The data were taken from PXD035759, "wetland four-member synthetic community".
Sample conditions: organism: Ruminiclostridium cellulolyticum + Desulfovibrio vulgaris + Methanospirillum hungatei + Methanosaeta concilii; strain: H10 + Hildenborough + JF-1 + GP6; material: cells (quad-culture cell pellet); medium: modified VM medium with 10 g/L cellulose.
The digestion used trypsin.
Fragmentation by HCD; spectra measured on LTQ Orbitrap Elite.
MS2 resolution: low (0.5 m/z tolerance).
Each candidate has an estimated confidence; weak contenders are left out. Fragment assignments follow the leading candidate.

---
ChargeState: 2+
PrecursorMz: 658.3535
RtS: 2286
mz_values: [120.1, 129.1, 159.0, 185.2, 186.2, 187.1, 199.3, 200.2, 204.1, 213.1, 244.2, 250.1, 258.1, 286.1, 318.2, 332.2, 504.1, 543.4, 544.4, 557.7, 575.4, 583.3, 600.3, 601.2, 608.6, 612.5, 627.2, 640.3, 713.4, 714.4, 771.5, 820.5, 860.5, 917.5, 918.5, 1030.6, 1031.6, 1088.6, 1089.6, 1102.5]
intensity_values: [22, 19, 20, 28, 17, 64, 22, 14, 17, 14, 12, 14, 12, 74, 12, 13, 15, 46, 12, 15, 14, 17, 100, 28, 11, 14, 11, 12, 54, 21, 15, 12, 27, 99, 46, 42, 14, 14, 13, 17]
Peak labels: 204.1 [y(2) +GK], 332.2 [y(4) +GA], 543.4 [y(6) +PN], 600.3 [y(7) +G], 713.4 [y(8) +L], 860.5 [y(9) +F], 917.5 [y(10) +G], 1030.6 [y(11) +L], 187.1 [b(2) +GE], 286.1 [b(3) +V], 129.1 [y(1)-H2O], 583.3 [y(7)-NH3], 159.0 [a(2)], 575.4 [a(6)], 258.1 [a(3) or y(3)-NH3], 120.1 [imm. F], 544.4 [y(6) M+1], 601.2 [y(7) M+1], 714.4 [y(8) M+1], 918.5 [y(10) M+1], 1031.6 [y(11) M+1]
Top candidate: GEVLGFLGPNGAGK
Estimated probability: 0.99
Next best: none found
Modifications: none
Mass error: -0.6 ppm
Bond coverage: 9 of 13
Organism: Ruminiclostridium cellulolyticum